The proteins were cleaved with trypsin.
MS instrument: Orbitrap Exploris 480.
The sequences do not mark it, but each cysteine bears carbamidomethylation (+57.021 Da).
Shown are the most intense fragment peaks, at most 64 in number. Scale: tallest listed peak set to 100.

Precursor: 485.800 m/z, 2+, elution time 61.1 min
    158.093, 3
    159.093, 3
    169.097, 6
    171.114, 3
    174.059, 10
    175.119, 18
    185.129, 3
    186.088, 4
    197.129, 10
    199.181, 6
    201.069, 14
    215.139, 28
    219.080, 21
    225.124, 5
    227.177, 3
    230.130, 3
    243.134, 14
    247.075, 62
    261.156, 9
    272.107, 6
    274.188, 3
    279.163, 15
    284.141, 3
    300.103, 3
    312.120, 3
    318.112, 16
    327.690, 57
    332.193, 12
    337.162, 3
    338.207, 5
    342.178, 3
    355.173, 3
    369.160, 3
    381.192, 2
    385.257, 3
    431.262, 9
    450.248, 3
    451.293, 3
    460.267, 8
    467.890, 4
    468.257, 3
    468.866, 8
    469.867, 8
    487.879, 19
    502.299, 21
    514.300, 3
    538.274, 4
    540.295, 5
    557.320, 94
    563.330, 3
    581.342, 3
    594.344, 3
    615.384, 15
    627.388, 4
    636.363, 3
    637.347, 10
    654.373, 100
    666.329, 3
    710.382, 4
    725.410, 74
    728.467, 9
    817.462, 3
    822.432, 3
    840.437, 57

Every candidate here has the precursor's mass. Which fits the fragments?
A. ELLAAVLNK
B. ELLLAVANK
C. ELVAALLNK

Choice B (ELLLAVANK). Ion types: b and y; matched: 4 for A, 7 for B and 3 for C.

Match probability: 0.99
Peak assignments:
mz,ion
215.139,a2
502.299,y5
615.384,y6
243.134,b2
332.193,y3
728.467,y7
431.262,y4
261.156,y2
225.124,b2-H2O
338.207,b3-H2O
451.293,b4-H2O
Looks chimeric with: MDAPPWVR [z=2] - y1 175.119, b2 247.075, y2 274.188, b3 318.112, y3 460.267, y4 557.320, y5 654.373, y6 725.410, y7 840.437